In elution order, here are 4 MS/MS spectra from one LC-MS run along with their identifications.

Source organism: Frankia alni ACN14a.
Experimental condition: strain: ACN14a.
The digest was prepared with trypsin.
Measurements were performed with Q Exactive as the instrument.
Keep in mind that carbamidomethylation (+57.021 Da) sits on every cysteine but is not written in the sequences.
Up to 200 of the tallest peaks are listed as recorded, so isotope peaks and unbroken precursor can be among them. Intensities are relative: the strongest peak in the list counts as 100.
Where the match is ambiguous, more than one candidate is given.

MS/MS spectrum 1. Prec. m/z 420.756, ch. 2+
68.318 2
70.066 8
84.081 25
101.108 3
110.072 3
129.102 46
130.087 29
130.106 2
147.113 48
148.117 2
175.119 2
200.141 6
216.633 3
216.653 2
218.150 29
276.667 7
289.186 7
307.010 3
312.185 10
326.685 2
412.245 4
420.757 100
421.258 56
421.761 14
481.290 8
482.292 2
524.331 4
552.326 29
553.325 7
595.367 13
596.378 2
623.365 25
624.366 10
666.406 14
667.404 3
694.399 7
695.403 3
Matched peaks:
m/z 420.757: parent 2+
m/z 421.258: parent 2+ iso1
m/z 147.113: y1
m/z 129.102: y1-H2O
m/z 218.150: y2
m/z 552.326: b6
m/z 130.087: y1-NH3
m/z 623.365: b7
m/z 84.081: imm(K-NH3)
m/z 421.761: parent 2+ iso2
m/z 666.406: a8
m/z 595.367: a7
m/z 624.366: b7 iso1
m/z 312.185: b7 2+
m/z 481.290: b5
m/z 70.066: imm(P)
m/z 694.399: b8
m/z 553.325: b6 iso1
m/z 276.667: b6 2+
m/z 289.186: y3
m/z 200.141: y2-H2O
m/z 524.331: a6
m/z 412.245: parent-NH3 2+
m/z 695.403: b8 iso1
m/z 667.404: a8 iso1
m/z 101.108: imm(K)
m/z 130.106: y1-H2O iso1
m/z 482.292: b5 iso1
m/z 148.117: y1 iso1
Proposed sequence: RVGPAAAAK
Assignment confidence: 99%
Competing matches: none
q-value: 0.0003
Protein match: Enoyl-CoA hydratase/isomerase (FRAAL4399, Q0RHI5)
Location: 299-307

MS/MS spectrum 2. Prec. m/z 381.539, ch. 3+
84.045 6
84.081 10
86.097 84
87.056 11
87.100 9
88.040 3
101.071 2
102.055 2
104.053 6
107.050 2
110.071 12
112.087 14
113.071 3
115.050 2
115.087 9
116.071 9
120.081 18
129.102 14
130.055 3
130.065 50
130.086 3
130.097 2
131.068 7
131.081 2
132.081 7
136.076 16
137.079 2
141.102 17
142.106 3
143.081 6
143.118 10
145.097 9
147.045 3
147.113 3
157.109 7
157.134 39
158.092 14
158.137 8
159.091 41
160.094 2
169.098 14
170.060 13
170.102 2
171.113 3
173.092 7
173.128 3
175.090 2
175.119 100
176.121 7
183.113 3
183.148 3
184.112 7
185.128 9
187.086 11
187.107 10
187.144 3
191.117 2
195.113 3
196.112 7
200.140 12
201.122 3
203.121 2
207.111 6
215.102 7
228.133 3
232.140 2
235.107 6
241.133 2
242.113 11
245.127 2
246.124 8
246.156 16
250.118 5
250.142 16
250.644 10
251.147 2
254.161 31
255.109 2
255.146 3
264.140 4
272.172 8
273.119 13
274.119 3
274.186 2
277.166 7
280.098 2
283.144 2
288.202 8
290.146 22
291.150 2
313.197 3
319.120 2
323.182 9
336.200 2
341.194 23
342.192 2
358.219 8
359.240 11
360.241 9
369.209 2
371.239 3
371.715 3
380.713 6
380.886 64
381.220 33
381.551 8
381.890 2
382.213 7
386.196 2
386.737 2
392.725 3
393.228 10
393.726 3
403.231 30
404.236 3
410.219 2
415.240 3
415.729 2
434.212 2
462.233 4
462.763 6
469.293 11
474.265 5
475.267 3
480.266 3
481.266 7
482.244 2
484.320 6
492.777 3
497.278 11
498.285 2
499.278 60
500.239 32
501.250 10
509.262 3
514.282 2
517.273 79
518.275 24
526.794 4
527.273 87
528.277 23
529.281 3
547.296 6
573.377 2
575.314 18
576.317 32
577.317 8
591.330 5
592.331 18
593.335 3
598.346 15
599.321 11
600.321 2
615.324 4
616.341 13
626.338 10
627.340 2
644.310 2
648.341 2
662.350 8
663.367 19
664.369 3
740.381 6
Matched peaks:
m/z 175.119: y1
m/z 527.273: b4
m/z 86.097: imm(L/I)
m/z 517.273: y4
m/z 499.278: a4
m/z 159.091: imm(W)
m/z 254.161: b2
m/z 403.231: y3
m/z 518.275: y4 iso1
m/z 341.194: b3
m/z 528.277: b4 iso1
m/z 290.146: y2
m/z 598.346: a5
m/z 112.087: imm(R-NH3)
m/z 158.092: y1-NH3
m/z 616.341: y5
m/z 273.119: y2-NH3
m/z 200.140: internal-NL-CO
m/z 87.056: imm(N)
m/z 626.338: b5
m/z 323.182: b3-H2O
m/z 87.100: imm(L/I) iso1
m/z 246.124: internal-SW-CO
m/z 176.121: y1 iso1
m/z 157.109: y1-H2O
m/z 740.381: b6
m/z 264.140: b4 2+
m/z 228.133: internal-NL
m/z 529.281: b4 iso2
m/z 88.040: imm(D)
m/z 313.197: a3
m/z 274.119: internal-SW
m/z 509.262: b4-H2O
m/z 404.236: y3 iso1
m/z 291.150: y2 iso1
m/z 160.094: imm(W) iso1
m/z 627.340: b5 iso1
Proposed sequence: RPSWVNLDR
Assignment confidence: 99%
Competing matches: none
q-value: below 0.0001
Protein match: PemK-like protein (FRAAL0833, Q0RSG1)
Location: 177-185

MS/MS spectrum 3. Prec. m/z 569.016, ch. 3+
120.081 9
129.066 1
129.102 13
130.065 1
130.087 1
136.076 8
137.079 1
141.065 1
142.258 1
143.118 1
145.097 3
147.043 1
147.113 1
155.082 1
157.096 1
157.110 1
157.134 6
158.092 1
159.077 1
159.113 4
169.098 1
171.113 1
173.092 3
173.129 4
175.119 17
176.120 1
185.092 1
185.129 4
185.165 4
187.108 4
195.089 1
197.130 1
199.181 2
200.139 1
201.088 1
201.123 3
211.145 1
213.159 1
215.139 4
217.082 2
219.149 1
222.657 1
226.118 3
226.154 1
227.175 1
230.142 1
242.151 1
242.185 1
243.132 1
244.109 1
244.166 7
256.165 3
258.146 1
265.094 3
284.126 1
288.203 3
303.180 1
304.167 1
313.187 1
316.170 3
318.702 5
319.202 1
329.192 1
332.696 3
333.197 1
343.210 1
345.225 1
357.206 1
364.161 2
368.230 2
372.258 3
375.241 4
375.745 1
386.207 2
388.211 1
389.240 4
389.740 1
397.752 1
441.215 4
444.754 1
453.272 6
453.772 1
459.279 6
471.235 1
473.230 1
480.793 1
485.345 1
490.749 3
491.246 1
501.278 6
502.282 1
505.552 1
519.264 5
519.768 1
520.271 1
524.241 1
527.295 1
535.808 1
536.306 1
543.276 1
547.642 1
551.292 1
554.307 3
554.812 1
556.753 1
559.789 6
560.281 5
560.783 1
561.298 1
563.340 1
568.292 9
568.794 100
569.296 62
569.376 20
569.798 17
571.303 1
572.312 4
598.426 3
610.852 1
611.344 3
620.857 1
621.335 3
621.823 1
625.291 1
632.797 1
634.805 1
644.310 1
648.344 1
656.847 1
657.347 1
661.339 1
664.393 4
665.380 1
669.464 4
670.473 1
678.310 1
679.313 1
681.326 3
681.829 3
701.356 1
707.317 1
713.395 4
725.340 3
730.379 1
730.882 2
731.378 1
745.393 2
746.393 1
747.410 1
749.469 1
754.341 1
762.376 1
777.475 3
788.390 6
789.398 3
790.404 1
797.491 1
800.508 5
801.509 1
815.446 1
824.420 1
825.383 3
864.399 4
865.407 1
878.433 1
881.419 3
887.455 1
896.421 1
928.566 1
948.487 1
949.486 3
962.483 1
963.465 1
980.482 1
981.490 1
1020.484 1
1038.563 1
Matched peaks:
m/z 129.102: y1-H2O
m/z 244.166: y2
m/z 453.272: b7 2+
m/z 800.508: y7
m/z 664.393: b5
m/z 669.464: y6
m/z 389.240: b6 2+
m/z 777.475: b6
m/z 554.307: b9 2+
m/z 332.696: b5 2+
m/z 372.258: y3
m/z 598.426: y5
m/z 801.509: y7 iso1
m/z 610.852: b10 2+
m/z 485.345: y4
m/z 226.154: y2-H2O
m/z 147.113: y1
m/z 333.197: b5 2+ iso1
m/z 444.754: b7-NH3 2+
m/z 928.566: y8
m/z 389.740: b6 2+ iso1
m/z 130.087: y1-NH3
m/z 453.772: b7 2+ iso1
m/z 670.473: y6 iso1
m/z 554.812: b9 2+ iso1
m/z 563.340: parent-NH3 3+
Proposed sequence: KRHEILQMALLKPK
Assignment confidence: 99%
Competing matches: none
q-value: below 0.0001
Protein match: Transport protein associated with Fe-S cluster assembly ATP-binding component (sufC, Q0RH32)
Location: 151-164

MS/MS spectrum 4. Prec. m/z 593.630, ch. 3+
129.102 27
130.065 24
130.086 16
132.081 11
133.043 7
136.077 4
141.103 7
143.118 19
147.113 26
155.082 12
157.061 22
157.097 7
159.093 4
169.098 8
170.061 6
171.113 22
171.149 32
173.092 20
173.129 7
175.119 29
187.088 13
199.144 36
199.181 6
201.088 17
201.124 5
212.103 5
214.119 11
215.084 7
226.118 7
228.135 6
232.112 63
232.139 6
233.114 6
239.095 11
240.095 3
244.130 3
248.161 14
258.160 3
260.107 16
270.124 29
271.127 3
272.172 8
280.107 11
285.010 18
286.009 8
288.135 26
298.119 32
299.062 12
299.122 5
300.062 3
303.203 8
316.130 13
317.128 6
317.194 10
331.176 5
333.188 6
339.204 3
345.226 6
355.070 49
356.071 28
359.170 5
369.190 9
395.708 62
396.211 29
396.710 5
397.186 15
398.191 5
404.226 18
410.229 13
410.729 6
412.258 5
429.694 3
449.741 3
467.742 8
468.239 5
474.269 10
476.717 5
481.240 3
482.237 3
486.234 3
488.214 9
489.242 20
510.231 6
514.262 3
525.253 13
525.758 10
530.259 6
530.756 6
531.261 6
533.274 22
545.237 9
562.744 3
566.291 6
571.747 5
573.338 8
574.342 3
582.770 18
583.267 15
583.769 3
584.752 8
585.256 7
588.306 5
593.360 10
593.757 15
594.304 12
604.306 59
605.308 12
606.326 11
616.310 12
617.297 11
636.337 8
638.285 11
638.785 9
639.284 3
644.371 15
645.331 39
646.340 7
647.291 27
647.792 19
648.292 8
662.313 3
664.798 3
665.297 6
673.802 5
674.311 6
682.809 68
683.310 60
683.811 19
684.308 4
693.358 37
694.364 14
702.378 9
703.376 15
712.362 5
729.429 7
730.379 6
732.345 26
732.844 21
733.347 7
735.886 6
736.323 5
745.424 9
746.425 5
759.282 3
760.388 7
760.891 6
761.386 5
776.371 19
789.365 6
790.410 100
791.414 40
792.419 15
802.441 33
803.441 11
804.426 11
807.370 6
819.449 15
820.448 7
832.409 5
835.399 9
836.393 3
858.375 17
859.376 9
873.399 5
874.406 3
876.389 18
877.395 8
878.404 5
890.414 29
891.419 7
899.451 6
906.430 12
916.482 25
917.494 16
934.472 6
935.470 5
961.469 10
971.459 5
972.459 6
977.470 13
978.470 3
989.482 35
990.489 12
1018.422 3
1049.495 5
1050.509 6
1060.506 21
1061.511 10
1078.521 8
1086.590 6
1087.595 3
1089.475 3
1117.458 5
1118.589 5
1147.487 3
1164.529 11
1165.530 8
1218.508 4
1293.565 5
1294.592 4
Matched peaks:
m/z 790.410: y8
m/z 232.112: a2
m/z 395.708: y8 2+
m/z 791.414: y8 iso1
m/z 693.358: y7
m/z 989.482: b10
m/z 396.211: y8 2+ iso1
m/z 129.102: y1-H2O
m/z 147.113: y1
m/z 876.389: b9
m/z 858.375: b9-H2O
m/z 130.086: y1-NH3
m/z 260.107: b2
m/z 792.419: y8 iso2
m/z 694.364: y7 iso1
m/z 990.489: b10 iso1
m/z 545.237: internal-PGGFEG
m/z 488.214: internal-PGGFE
m/z 859.376: b9-H2O iso1
m/z 877.395: b9 iso1
m/z 636.337: y6
m/z 303.203: y3
m/z 133.043: a1
m/z 760.388: y16 2+
m/z 233.114: a2 iso1
m/z 317.128: b3
m/z 760.891: y16 2+ iso1
m/z 212.103: internal-PGG
m/z 359.170: internal-PGGF
m/z 1118.589: y12
m/z 971.459: b10-H2O
m/z 396.710: y8 2+ iso2
m/z 878.404: b9 iso2
m/z 761.386: y16 2+ iso2
m/z 486.234: b10-H2O 2+
m/z 429.694: b9-H2O 2+
Proposed sequence: CVGTDKGASIPGGFEGVK
Assignment confidence: 99%
Competing matches: none
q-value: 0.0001
Protein match: Amino acid ABC transporter (FRAAL3532, Q0RJY5)
Location: 289-306
Probably mixed in: VDASHPEVAATVAEATGR [z=3] - y1 175.119, y2 232.139, y3 333.188, y4 404.226, b5 510.231, y6 604.306, y7 703.376, b7 736.323, y8 804.426, b8 835.399, b9 906.430, b10 977.470, b11 1078.521